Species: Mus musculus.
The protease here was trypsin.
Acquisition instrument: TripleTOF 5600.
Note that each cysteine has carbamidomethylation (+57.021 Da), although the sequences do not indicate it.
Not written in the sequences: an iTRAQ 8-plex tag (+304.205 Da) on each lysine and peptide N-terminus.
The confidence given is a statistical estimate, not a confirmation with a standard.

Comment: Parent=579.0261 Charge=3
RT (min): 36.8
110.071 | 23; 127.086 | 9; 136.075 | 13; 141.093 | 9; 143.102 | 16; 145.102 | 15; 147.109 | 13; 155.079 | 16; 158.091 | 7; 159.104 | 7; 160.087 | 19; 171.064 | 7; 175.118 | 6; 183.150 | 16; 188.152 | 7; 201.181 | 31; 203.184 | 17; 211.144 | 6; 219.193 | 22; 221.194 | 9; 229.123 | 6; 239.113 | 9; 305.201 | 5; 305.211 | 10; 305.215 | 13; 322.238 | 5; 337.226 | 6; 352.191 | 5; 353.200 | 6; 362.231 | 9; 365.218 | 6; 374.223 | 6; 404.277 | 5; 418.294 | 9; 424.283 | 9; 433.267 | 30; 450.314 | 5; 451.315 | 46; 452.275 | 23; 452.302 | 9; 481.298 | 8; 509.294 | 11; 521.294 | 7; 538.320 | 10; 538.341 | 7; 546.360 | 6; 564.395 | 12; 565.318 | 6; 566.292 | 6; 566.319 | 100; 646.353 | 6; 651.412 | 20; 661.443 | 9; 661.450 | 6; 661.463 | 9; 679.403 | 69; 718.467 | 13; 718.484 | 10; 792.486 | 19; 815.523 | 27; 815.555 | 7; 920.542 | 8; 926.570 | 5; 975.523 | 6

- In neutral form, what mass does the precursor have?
  A neutral mass of 1734.056 Da follows from (m/z − 1.00728) × 3.

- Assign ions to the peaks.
  451.315 y1 +K, 564.395 y2 +I, 661.450 y3 +P, 718.467 y4 +G, 815.523 y5 +P, 452.275 b1 +F, 566.319 b2 +N, 679.403 b3 +I, 792.486 b4 +I, 920.542 b5 +Q, 424.283 a1, 538.320 a2, 651.412 a3, 127.086 int(PG-CO), 155.079 int(PG), 183.150 int(PI-CO), 211.144 int(PI), 365.218 int(PGPI), 305.211 intact tag

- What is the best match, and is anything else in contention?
  FNIIQPGPIK
Probability: 99%

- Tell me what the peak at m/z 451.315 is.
  At m/z 451.315: y1, corresponding to the last residue (K), charge 1+.

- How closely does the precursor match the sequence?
  Calculation gives m/z 579.0291, hence an error of -5.1 ppm.

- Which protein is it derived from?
  2,4-dienoyl-CoA reductase [(3E)-enoyl-CoA-producing], mitochondrial (Decr1, Q9CQ62), residues 235 to 244.

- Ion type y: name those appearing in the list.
  y1, y2, y3, y4 and y5.